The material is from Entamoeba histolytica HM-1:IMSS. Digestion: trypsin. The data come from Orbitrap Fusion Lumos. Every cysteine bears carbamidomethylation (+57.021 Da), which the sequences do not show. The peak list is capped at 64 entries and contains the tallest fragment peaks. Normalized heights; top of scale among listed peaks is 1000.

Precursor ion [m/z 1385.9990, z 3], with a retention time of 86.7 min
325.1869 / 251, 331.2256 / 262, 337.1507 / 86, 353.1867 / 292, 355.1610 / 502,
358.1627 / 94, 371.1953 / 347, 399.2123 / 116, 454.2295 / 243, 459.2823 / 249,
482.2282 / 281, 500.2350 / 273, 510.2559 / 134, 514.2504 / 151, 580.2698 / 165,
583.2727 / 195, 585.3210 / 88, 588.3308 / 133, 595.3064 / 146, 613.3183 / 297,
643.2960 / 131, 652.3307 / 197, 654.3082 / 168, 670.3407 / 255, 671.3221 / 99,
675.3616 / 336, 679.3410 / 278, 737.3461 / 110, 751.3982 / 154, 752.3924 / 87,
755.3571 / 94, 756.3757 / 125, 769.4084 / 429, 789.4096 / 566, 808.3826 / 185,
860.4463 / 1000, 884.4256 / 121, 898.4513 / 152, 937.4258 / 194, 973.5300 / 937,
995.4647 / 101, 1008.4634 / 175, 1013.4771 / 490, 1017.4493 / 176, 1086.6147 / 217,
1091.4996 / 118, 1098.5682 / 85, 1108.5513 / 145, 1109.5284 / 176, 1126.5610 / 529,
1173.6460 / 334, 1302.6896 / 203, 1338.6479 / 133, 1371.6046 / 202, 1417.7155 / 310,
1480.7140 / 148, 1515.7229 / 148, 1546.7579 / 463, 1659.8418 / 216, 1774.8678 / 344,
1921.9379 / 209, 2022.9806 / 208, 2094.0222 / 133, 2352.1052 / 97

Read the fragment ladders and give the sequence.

The precursor ion (m/z 1385.9990, charge 3+) has a neutral mass of 4154.975 Da.

Stepping through the y ions from the C-terminus, beginning from water plus a proton (19.018):
y(n) 588.3308: +569.3130 = residues left unassigned
y(n) 675.3616: +87.0308 = S
y(n) 789.4096: +114.0480 = N
y(n) 860.4463: +71.0367 = A
y(n) 973.5300: +113.0837 = L/I
y(n) 1086.6147: +113.0847 = L/I
y(n) 1173.6460: +87.0313 = S
y(n) 1302.6896: +129.0436 = E
y(n) 1417.7155: +115.0259 = D
y(n) 1546.7579: +129.0424 = E
y(n) 1659.8418: +113.0839 = L/I
y(n) 1774.8678: +115.0260 = D
y(n) 1921.9379: +147.0701 = F
y(n) 2022.9806: +101.0427 = T
y(n) 2094.0222: +71.0416 = A
y(n) 2352.1052: +258.0830 = a mass that would fit E + E
Going from the last y ion to the whole peptide (MH+): 1803.88 = residues left unassigned

b series, N-terminal residue first, counted from a proton (1.007):
b(n) 371.1953: +370.1880 = residues left unassigned
b(n) 500.2350: +129.0397 = E
b(n) 613.3183: +113.0833 = L/I
b(n) 670.3407: +57.0224 = G
b(n) 769.4084: +99.0677 = V
b(n) 898.4513: +129.0429 = E
b(n) 1013.4771: +115.0258 = D
b(n) 1126.5610: +113.0839 = L/I
b(n) 1480.7140: +354.1530 = residues left unassigned

Between the cleavages of b 1480.7140 and y 2352.1052, by the precursor mass: 324.17 = residues left unassigned

Result: [370.1880]ELGVEDL[354.1530][324.17][258.0830]ATFDLEDESLLANS[569.3130], incomplete where a mass is shown. I and L are not distinguished.

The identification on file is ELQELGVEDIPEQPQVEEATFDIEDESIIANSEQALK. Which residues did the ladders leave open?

370.1880 = ELQ (calculated 370.185)
354.1530 = PEQ (calculated 354.154)
324.17 = PQV (calculated 324.180)
258.0830 = EE (calculated 258.085)
569.3130 = EQALK (calculated 569.317)
Peptide mass: 4154.991 Da (calculated).

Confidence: 0.99
Peak labels: internal PQV = 325.1869; internal PEQ-H2O = 337.1507; internal PEQ = 355.1610; internal EDI = 358.1627; b3 = 371.1953; internal PQVE = 454.2295; b4-H2O = 482.2282; b4 = 500.2350; internal PEQPQ = 580.2698; internal PQVEE = 583.2727; a5 = 585.3210; y5 = 588.3308; b5-H2O = 595.3064; b5 = 613.3183; b6-H2O = 652.3307; internal PQVEEA = 654.3082; b6 = 670.3407; y6 = 675.3616; internal PEQPQV = 679.3410; b7-H2O = 751.3982; b7 = 769.4084; y7 = 789.4096; y8 = 860.4463; b8 = 898.4513; y9 = 973.5300; b9-H2O = 995.4647; b9 = 1013.4771; y10 = 1086.6147; a10 = 1098.5682; b10-H2O = 1108.5513; b10-NH3 = 1109.5284; b10 = 1126.5610; y11 = 1173.6460; y12 = 1302.6896; y24^2+ = 1338.6479; y13 = 1417.7155; b13 = 1480.7140; y27^2+ = 1515.7229; y14 = 1546.7579; y15 = 1659.8418; y16 = 1774.8678; y17 = 1921.9379; y18 = 2022.9806; y19 = 2094.0222; y21 = 2352.1052